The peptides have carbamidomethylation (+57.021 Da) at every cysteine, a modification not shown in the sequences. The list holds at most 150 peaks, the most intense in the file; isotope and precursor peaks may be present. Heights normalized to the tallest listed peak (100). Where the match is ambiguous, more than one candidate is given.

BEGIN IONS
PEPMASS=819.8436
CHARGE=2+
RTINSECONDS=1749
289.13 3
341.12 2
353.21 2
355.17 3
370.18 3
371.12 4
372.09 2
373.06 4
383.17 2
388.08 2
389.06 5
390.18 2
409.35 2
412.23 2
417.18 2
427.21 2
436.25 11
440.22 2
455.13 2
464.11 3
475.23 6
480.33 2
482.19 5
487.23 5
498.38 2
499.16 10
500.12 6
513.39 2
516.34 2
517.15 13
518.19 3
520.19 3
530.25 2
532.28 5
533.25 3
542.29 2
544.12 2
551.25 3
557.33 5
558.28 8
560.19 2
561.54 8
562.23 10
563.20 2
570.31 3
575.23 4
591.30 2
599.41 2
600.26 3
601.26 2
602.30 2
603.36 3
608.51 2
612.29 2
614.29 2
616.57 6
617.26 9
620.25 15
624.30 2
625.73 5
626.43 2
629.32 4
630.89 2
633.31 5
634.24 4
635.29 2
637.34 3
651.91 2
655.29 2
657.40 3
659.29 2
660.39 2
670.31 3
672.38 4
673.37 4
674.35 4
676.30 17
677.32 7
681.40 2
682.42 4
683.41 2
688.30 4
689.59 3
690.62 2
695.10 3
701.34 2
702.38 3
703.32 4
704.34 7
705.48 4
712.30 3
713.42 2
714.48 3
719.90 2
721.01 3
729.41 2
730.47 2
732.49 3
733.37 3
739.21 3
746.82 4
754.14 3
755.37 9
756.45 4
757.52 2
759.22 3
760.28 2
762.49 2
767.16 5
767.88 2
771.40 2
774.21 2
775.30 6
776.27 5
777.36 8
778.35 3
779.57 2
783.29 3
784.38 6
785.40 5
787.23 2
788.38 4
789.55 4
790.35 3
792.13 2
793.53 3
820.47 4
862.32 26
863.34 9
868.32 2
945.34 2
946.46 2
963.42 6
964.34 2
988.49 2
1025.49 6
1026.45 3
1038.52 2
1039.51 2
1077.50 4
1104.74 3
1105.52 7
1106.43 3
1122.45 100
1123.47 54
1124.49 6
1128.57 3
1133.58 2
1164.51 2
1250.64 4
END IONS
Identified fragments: y2 at 289.13, b4-H2O at 371.12, b4 at 389.06, y3 at 475.23, b5-H2O at 499.16, b5 at 517.15, b5 iso1 at 518.19, y9(2+) at 561.54, y4 at 562.23, y4 iso1 at 563.20, y10-H2O(2+) or y10-NH3(2+) at 617.26, y5-NH3 at 659.29, y5 at 676.30, y5 iso1 at 677.32, b7 at 777.36, b7 iso1 at 778.35, y7 at 862.32, y7 iso1 at 863.34, b9-H2O at 945.34, b9 at 963.42, b9 iso1 at 964.34, y8 at 1025.49, y8 iso1 at 1026.45, y9 at 1122.45, y9 iso1 at 1123.47, y10 at 1250.64
Plausible peptides:
#1 GSDEQPYGENSWNR, near certain, 99%
Calculated mass: 1637.6706 Da; Intensity explained: 44%; Bond coverage: 8 of 13; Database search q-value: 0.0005

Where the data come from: Sample details: organism: Mus musculus gut microbiota; material: stool; treatment: 15N-labelled diet; mixture: labelled sample plus unlabelled day 0 reference. The digest was prepared with trypsin. Spectra from LTQ Orbitrap Elite, fragmentation method CID. Fragment m/z values are accurate only to about 0.5.